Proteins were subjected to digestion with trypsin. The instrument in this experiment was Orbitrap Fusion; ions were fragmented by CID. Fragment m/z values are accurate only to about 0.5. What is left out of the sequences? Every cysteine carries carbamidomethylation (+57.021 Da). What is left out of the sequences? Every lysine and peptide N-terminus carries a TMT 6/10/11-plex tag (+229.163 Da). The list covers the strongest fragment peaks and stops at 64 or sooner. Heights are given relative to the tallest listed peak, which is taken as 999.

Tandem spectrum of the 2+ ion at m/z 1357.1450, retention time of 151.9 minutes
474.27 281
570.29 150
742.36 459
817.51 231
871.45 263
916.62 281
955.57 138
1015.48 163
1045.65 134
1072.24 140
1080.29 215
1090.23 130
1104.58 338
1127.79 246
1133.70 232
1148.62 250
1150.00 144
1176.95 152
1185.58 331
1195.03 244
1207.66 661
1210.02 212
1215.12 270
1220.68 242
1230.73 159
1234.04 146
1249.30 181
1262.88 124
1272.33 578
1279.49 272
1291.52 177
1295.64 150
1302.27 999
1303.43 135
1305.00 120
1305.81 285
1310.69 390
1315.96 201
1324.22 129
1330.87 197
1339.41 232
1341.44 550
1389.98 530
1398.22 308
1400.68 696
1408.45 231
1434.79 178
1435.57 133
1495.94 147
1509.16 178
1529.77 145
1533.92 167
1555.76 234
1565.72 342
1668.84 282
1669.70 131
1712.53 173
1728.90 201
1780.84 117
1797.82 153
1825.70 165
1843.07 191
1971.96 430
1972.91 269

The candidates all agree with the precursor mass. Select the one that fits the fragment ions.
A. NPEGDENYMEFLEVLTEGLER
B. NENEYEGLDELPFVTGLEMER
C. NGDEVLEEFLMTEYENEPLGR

NPEGDENYMEFLEVLTEGLER, candidate A. Ion matches (b and y): 21 for A, 2 for B and 3 for C.

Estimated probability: 99%
Fragment matches: 742.36 [b5], 1971.96 [y16], 1565.72 [y13], 1185.58 [y20^2+], 1305.81 [y11], 1668.84 [b12], 916.62 [y8], 474.27 [y4], 1279.49 [b9], 1972.91 [y16 13C], 871.45 [b6], 1148.62 [b8], 1555.76 [b11], 817.51 [y7], 1408.45 [b10], 1728.90 [y14], 1843.07 [y15], 1434.79 [y12], 1797.82 [b13], 570.29 [b3], 1045.65 [y9], 1669.70 [b12 13C], 1780.84 [b13-NH3]